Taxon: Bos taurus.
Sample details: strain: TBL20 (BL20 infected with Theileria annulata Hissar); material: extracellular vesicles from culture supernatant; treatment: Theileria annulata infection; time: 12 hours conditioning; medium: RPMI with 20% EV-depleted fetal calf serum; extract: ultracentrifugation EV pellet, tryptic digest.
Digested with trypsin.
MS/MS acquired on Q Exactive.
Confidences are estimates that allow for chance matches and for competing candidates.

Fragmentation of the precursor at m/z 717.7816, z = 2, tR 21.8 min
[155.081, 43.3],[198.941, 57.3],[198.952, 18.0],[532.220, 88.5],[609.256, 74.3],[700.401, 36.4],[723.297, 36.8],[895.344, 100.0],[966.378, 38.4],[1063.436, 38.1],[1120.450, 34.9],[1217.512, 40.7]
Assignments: 155.081 (int PG), 532.220 (y10++), 609.256 (y12++), 723.297 (y6+), 895.344 (y8+), 966.378 (y9+), 1063.436 (y10+), 1120.450 (y11+), 1217.512 (y12+)
Peptide call: GC(cam)PGPAGDADTC(cam)EK (90%)
Precursor mass error: -4.5 ppm
Explained intensity: 82%
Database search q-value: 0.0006
Order taken from the database: G1-C2, G7-D8, A9-K14